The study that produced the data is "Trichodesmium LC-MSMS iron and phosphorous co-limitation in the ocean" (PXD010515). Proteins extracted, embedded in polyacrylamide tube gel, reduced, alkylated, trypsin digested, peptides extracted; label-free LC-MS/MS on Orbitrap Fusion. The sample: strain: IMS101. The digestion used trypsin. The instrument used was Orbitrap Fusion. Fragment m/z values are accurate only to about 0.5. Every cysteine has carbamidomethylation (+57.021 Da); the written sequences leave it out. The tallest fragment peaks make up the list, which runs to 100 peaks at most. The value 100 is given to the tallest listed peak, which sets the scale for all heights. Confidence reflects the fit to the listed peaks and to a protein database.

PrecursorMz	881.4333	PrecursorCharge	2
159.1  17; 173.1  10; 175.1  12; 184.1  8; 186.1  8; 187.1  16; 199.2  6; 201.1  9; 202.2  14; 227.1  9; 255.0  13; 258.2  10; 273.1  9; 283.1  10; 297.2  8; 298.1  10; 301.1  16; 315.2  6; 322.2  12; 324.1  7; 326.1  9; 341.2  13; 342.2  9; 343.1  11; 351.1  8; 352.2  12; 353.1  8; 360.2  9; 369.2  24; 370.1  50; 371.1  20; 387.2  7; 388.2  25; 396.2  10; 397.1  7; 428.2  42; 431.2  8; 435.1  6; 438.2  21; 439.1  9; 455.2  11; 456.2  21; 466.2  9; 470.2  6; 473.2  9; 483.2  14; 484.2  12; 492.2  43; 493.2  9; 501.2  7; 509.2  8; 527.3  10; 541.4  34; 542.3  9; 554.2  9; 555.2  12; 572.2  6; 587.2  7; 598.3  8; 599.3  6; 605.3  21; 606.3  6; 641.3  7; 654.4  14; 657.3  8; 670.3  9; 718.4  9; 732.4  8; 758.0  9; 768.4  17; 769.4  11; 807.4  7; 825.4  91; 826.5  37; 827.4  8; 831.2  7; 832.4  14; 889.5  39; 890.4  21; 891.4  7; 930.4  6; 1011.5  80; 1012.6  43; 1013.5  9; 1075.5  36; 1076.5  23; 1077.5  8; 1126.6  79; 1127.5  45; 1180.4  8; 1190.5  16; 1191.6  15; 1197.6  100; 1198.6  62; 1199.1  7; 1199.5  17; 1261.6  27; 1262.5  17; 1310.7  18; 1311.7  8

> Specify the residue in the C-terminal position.
That is arginine (R).

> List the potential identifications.
- DANSLADWGNLLGIM[+15.9949]R - almost certain

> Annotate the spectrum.
175.1 (y1) | 187.1 (b2) | 273.1 (a3) | 283.1 (b3-H2O) | 301.1 (b3) | 322.2 (y2) | 360.2 (a4) | 370.1 (b4-H2O) | 388.2 (b4) | 435.1 (y3) | 473.2 (a5) | 483.2 (b5-H2O) | 492.2 (y4) | 493.2 (y4 isotope) | 501.2 (b5) | 554.2 (b6-H2O) | 555.2 (b6-NH3) | 572.2 (b6) | 587.2 (y5-H2O) | 605.3 (y5) | 606.3 (y5 isotope) | 670.3 (b7-NH3) | 718.4 (y6) | 832.4 (y7) | 889.5 (y8) | 890.4 (y8 isotope) | 930.4 (b9) | 1075.5 (y9) | 1076.5 (y9 isotope) | 1190.5 (y10) | 1191.6 (y10 isotope) | 1261.6 (y11) | 1262.5 (y11 isotope)